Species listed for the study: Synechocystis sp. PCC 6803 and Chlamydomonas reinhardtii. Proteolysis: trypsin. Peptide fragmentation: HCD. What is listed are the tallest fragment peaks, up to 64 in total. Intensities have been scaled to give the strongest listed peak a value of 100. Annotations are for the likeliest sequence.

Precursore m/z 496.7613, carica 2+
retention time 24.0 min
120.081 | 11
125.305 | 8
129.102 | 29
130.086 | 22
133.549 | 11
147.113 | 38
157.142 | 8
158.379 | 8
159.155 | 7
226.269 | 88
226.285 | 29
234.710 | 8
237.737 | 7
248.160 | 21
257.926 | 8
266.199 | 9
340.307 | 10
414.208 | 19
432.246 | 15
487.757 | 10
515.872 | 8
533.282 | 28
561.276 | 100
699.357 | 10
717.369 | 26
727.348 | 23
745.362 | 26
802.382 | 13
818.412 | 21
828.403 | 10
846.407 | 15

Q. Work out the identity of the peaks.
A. imm F at 120.081, y1-H2O at 129.102, y1-NH3 at 130.086, y1 at 147.113, y2 at 248.160, b4 at 414.208, y4 at 432.246, p-H2O++ at 487.757, a5 at 533.282, b5 at 561.276, a7 at 717.369, b7-H2O at 727.348, b7 at 745.362, y8-H2O at 818.412, b8-H2O at 828.403, b8 at 846.407

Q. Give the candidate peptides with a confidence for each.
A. RGEAFPSTK [secure, 98%]

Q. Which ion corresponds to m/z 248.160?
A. m/z 248.160 is labelled y2, which refers to the last 2 residues (TK), charge 1+.

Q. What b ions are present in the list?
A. b4, b5, b7 and b8.

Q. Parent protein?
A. Uncharacterized protein (CHLRE_16g677000v5, A0A2K3CVB0, Chlamydomonas reinhardtii), residues 392 to 400.

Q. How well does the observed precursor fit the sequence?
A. Using the theoretical m/z of 496.7616, one obtains an error of -0.7 ppm.